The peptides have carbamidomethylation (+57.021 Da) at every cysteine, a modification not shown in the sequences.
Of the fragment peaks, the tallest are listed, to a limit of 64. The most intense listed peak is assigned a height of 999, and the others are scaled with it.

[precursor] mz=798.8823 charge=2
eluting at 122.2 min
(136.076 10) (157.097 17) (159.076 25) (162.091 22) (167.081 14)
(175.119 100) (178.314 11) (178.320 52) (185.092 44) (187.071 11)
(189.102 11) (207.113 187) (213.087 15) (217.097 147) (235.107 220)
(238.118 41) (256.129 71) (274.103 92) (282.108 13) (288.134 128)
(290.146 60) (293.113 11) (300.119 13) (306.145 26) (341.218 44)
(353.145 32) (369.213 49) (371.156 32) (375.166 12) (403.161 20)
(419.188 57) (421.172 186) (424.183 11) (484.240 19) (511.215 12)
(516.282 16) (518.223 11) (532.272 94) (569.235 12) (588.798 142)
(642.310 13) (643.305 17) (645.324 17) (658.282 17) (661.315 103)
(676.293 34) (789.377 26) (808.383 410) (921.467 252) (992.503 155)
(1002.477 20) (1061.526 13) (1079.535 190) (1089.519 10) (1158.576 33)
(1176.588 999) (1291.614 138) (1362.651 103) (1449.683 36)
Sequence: FSADPSAIFEIEDR
How sure: 98%
Share of listed intensity explained: 94%
Cleavages seen: 13 of 13
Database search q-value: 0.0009
Measured neutral mass: 1595.750 Da
Residues whose order the peaks leave open: none
Fragment assignments:
(136.076 10) [?] (157.097 17) [PS-CO internal] (159.076 25) [SA internal] (162.091 22) [?] (167.081 14) [PS-H2O internal]
(175.119 100) [y1] (178.314 11) [?] (178.320 52) [?] (185.092 44) [PS internal] (187.071 11) [AD internal]
(189.102 11) [?] (207.113 187) [a2] (213.087 15) [DP internal] (217.097 147) [b2-H2O] (235.107 220) [b2]
(238.118 41) [PSA-H2O internal] (256.129 71) [PSA internal] (274.103 92) [SAD internal] (282.108 13) [DPS-H2O internal] (288.134 128) [b3-H2O]
(290.146 60) [y2] (293.113 11) [?] (300.119 13) [DPS internal] (306.145 26) [b3] (341.218 44) [?]
(353.145 32) [?] (369.213 49) [PSAI internal] (371.156 32) [SADP internal] (375.166 12) [?] (403.161 20) [b4-H2O]
(419.188 57) [y3] (421.172 186) [b4] (424.183 11) [?] (484.240 19) [?] (511.215 12) [?]
(516.282 16) [PSAIF internal] (518.223 11) [b5] (532.272 94) [y4] (569.235 12) [?] (588.798 142) [y10++]
(642.310 13) [?] (643.305 17) [y5-H2O] (645.324 17) [PSAIFE internal] (658.282 17) [b7-H2O] (661.315 103) [y5]
(676.293 34) [b7] (789.377 26) [b8] (808.383 410) [y6] (921.467 252) [y7] (992.503 155) [y8]
(1002.477 20) [?] (1061.526 13) [y9-H2O] (1079.535 190) [y9] (1089.519 10) [?] (1158.576 33) [y10-H2O]
(1176.588 999) [y10] (1291.614 138) [y11] (1362.651 103) [y12] (1449.683 36) [y13]

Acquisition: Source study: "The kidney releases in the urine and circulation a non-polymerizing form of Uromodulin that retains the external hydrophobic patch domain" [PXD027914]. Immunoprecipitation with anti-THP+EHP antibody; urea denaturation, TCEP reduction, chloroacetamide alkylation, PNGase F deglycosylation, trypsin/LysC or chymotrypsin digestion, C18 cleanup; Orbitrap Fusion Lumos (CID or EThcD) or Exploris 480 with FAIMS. Sample conditions: organism: Homo sapiens; method: Orbitrap Fusion Lumos, trypsin digest, EThcD. The proteins were cleaved with trypsin. Fragmentation technique: HCD.